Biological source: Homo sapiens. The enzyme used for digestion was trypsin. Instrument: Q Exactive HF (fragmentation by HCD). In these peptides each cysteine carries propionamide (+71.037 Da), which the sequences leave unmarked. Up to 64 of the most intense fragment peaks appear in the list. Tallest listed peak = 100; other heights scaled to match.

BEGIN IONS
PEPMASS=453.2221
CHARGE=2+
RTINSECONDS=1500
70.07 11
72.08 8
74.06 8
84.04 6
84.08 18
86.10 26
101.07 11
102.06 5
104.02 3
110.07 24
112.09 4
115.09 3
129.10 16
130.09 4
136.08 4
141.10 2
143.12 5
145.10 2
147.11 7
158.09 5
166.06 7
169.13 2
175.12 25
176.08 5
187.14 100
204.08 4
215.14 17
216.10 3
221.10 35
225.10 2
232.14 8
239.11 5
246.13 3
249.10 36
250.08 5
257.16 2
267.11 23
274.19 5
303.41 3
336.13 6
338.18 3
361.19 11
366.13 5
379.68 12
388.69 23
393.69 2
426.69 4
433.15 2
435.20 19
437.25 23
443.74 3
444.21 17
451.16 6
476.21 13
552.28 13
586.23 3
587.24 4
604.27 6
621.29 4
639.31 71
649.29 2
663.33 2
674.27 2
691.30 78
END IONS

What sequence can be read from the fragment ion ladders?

Charge 2+ and m/z 453.2221 put the neutral mass of the precursor at 904.430 Da.

y series, read from the C-terminus, beginning at water plus a proton (19.018):
y1 175.12: +156.10 = R
y2 232.14: +57.02 = G
y3 361.19: +129.05 = E
y4 476.21: +115.02 = D
y5 604.27: +128.06 = Q
y6 691.30: +87.03 = S
From the final y ion to the whole peptide (MH+): 214.14 = a gap consistent with L/I + T

Result: {214.14}SQDEGR, incomplete where a mass is shown.

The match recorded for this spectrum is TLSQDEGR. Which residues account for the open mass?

The gap of 214.14 is TL, calculated 214.132.
Total: 904.425 Da calculated, 904.430 Da from the precursor.

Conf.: 0.99
Marked peaks: [(74.06, "a1"), (84.04, "immonium E-H2O"), (86.10, "immonium L/I"), (101.07, "immonium Q"), (102.06, "immonium E"), (112.09, "immonium R-NH3"), (158.09, "y1-NH3"), (175.12, "y1"), (187.14, "a2"), (215.14, "b2"), (232.14, "y2"), (361.19, "y3"), (393.69, "y7-H2O 2+"), (444.21, "LSQD internal"), (476.21, "y4"), (587.24, "y5-NH3"), (604.27, "y5"), (674.27, "y6-NH3"), (691.30, "y6")]